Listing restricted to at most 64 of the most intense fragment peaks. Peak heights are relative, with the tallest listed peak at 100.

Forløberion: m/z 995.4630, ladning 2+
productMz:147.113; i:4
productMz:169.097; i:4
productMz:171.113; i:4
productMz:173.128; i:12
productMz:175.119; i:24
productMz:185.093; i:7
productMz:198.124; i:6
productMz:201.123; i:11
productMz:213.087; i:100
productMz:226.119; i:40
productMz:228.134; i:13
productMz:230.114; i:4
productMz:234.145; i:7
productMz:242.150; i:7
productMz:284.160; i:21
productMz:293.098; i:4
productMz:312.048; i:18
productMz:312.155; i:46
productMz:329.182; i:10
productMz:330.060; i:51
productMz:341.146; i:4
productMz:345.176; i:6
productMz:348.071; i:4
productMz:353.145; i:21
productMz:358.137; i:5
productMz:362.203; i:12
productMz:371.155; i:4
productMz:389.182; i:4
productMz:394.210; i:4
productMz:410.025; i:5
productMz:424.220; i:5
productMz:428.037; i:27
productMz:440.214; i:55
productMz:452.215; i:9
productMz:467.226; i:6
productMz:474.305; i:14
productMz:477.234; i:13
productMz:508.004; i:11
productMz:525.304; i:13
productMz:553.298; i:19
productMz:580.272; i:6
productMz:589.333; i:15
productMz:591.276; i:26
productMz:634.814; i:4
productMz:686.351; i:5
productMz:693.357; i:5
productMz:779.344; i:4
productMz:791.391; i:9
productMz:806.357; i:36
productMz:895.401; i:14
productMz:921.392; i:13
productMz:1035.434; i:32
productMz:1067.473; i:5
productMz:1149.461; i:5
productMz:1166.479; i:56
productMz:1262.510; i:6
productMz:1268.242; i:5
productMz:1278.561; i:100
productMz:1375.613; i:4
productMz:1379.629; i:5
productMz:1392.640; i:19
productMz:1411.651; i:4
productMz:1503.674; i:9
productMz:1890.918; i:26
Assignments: y1 at 147.113, y2 at 234.145, y3 at 362.203, y4 at 477.234, y5 at 591.276, y7 at 806.357, y8 at 921.392, y9 at 1035.434, y10 at 1166.479, y12 at 1392.640, b4 at 371.155, y3-NH3 at 345.176, y10-NH3 at 1149.461, y12-NH3 at 1375.613, y13-NH3 at 1503.674, b4-H2O at 353.145, b5-H2O at 452.215, b6-H2O at 580.272, b7-H2O at 693.357, a3 at 228.134, int. PDV at 312.155, int. QND at 358.137, int. PDVQ at 440.214, int. PDVQL at 553.298
Likeliest peptide: SAPDVQLLMNDSQNDQSK, 0.99
Modifications: none | Chemical formula: C80H132N24O33S | Calculated monoisotopic mass: 1988.9109 Da | Measured neutral mass: 1988.911 Da | Residues whose order the peaks leave open: S1-D4, V5-Q6, S12-Q13

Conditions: Proteins were proteolysed with trypsin.